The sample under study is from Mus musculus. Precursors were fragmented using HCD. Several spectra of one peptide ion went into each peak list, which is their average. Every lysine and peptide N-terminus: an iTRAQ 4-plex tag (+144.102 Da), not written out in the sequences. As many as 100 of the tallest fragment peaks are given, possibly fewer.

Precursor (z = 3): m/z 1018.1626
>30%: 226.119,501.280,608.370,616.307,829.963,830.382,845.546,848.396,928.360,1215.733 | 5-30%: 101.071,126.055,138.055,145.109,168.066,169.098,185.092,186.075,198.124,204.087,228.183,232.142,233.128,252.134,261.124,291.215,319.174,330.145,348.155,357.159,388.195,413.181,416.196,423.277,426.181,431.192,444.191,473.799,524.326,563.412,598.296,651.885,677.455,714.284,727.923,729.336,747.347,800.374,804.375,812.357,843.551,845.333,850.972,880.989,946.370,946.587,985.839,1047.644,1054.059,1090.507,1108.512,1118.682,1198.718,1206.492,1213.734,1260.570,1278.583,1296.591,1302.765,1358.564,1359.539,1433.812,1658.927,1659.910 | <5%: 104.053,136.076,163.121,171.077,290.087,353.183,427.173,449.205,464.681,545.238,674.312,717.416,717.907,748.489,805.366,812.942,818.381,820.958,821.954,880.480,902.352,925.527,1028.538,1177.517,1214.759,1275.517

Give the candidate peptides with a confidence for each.
SSS(+79.97)LDMTPYSTPQMSPATTPANKK
P(correct): 0.90
Runners-up: SS(+79.97)SLDMTPYSTPQMSPATTPANKK 0.10
The peaks do not settle the modification site.

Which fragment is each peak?
y5 (845.55) | y9 (1215.73) | int(PQ) (226.12) | b7-18 (928.36) | y9(2+) (608.37) | y13(2+) (829.96) | b5-98 (616.31) | b4-98 (501.28) | b7-98 (848.40) | y10 (1302.77) | y5(2+) (423.28) | int(PQMS) (444.19) | y6 (946.59) | b3-98 (388.20) | y7 (1047.64) | int(MTP) (330.15) | b5 (714.28) | y10(2+) (651.89) | int(PY-28) (233.13) | b6-98 (747.35) | int(PQM) (357.16) | whole tag (145.11) | y1 (291.22) | y3 (677.46) | y2 (563.41) | b6 (845.33) | y11 (1433.81) | int(PQ-28) (198.12) | b7 (946.37) | y13 (1658.93) | y17(2+) (1054.06) | y6(2+) (473.80) | b1 (232.14) | int(PY) (261.12) | y13 iso1 (1659.91) | y8 (1118.68) | imm. Q (101.07) | b9-98 (1108.51) | y7(2+) (524.33) | int(PA) (169.10) | int(PYS) (348.16) | b2 (319.17) | b11-98 (1296.59) | y9-17 (1198.72) | b9 (1206.49) | int(SP) (185.09) | y14(2+) iso1 (880.99) | int(TPYS) (449.21) | imm. M (104.05) | y13-18(2+) (820.96) | int(PYSTPQ) (674.31) | imm. Y (136.08) | y4 (748.49) | b10-18 (1275.52) | y14(2+) (880.48)

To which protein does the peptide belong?
GTPase-activating protein and VPS9 domain-containing protein 1 (Gapvd1, Q6PAR5), residues 452 to 475.

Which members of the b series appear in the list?
b1, b2, b5, b6, b7 and b9.